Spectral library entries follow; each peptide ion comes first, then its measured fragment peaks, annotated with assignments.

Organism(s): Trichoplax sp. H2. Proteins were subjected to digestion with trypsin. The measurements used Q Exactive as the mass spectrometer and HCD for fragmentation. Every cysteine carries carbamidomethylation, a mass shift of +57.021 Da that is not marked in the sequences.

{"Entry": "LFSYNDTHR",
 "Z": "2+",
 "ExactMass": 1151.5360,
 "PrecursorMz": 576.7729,
 "mass": [120.081,233.165,86.097,892.390,110.072,642.295,261.159,175.119,129.102,223.108,413.226,355.070,805.356,136.076,348.160,804.409,320.171,446.699,84.081,173.128,147.113,520.232,130.086,528.251,235.107,1039.447,548.302,558.287,330.181,96.758,312.176,643.289,87.056,207.112,234.144,403.181,437.694,260.196,84.045,99.155,403.231,189.086,532.270,318.144,201.123,285.010,217.081,875.363,120.090,484.232,159.113,625.266,155.081,511.229,110.064,402.708,221.084,120.072,480.171,431.229,251.101,874.377,592.330,120.088],
 "intensity": [1000,960,726,600,366,291,249,230,199,178,178,174,160,150,144,140,120,120,109,100,99,82,82,81,71,69,65,63,61,58,57,54,54,53,52,52,50,47,45,35,34,27,25,25,25,24,23,22,21,21,20,19,19,19,18,18,18,18,17,16,16,15,15,15],
 "label": ["immonium F","a2","immonium L/I","y7","immonium H","y5","b2","y1","","internal-SY-28","y3","","y6","immonium Y","","","","y7(2+)","","","","y8(2+)","","y4","internal-FS","y8","","","b3-18","","y2","","immonium N","internal-FS-28","","y6(2+)","y7-18(2+)","","","","","internal-DT-28","","","","","internal-DT","y7-17","","","","y5-17","","y4-17","","","","","internal-SYND","","internal-SY","y7-18","",""]}
Match probability: 0.99